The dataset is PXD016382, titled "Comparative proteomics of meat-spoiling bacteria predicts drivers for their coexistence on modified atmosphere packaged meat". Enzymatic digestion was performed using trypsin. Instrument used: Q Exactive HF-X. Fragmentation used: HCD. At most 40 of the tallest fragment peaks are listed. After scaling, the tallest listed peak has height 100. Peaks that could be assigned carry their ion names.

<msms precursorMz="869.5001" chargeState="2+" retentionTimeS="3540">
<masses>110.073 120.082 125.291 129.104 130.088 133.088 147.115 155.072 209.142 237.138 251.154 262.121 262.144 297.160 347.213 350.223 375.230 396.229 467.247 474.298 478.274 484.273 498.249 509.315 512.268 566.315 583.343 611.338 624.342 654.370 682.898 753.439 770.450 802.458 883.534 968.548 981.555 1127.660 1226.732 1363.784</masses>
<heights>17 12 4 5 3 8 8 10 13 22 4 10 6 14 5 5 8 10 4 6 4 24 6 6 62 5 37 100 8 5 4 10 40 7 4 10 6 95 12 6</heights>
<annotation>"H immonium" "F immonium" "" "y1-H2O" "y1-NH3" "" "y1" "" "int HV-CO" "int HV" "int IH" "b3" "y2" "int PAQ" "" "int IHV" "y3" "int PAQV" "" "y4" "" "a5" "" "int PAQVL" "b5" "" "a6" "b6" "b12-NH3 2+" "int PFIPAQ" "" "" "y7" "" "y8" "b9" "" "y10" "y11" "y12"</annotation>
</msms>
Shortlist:
1. GGFIHVPFIPAQVLDK	0.99
Chemical formula: C84H128N20O20; Theoretical neutral mass: 1736.9614 Da; Precursor error: +14.0 ppm; Bond coverage: 10 of 15; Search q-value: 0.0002; Taxon: Carnobacterium maltaromaticum; Stretches of unproven order: G1-F3, P7-F8, P10-Q12